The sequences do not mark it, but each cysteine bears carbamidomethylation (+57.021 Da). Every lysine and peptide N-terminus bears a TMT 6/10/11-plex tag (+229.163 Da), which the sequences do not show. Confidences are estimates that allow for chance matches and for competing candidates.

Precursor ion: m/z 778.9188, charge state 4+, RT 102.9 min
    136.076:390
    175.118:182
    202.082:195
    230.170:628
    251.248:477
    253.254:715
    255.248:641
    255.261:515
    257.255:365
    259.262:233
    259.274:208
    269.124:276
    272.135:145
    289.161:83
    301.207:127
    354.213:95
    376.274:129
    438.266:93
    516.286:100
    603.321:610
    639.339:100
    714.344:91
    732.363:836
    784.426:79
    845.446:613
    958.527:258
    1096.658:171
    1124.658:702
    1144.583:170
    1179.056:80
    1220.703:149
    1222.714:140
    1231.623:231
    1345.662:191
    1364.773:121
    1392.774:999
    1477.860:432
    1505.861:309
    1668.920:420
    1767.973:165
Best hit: AHSNQKPGNIYVNSGELLESNINR [near certain]
PTMs: only the fixed ones; Backbone bonds with an ion: 17 of 23; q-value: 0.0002; Source protein: Neutral ceramidase (MGAL_10B062732, A0A8B6BSA5); Neutral mass: 3111.646 Da; Order not fixed by the main ion series: S3-N4, Q5-K6, P7-N9, G15-E16, N21-I22
Assignments:
    136.076:390 Y immonium
    175.118:182 y1
    202.082:195 int. SN
    230.170:628 intact tag
    251.248:477 ?
    253.254:715 ?
    255.248:641 ?
    255.261:515 ?
    257.255:365 ?
    259.262:233 ?
    259.274:208 ?
    269.124:276 int. PGN
    272.135:145 y2-NH3
    289.161:83 y2
    301.207:127 b1
    354.213:95 ?
    376.274:129 ?
    438.266:93 b2
    516.286:100 y4
    603.321:610 y5
    639.339:100 b4
    714.344:91 y6-H2O
    732.363:836 y6
    784.426:79 ?
    845.446:613 y7
    958.527:258 y8
    1096.658:171 a6
    1124.658:702 b6
    1144.583:170 y10
    1179.056:80 ?
    1220.703:149 ?
    1222.714:140 ?
    1231.623:231 y11
    1345.662:191 y12
    1364.773:121 a9
    1392.774:999 b9
    1477.860:432 a10
    1505.861:309 b10
    1668.920:420 b11
    1767.973:165 b12

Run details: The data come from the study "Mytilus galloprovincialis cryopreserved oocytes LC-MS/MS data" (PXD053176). The sample was taken from Mytilus galloprovincialis. Sample details: material: oocytes; multiplexed conditions: seawater control, DMSO 1.5 M, ethylene glycol 1.5 M, each cryoprotectant with flash freezing or monitored slow freezing; fraction: 5. The protease here was trypsin. Which instrument? LTQ Orbitrap Elite.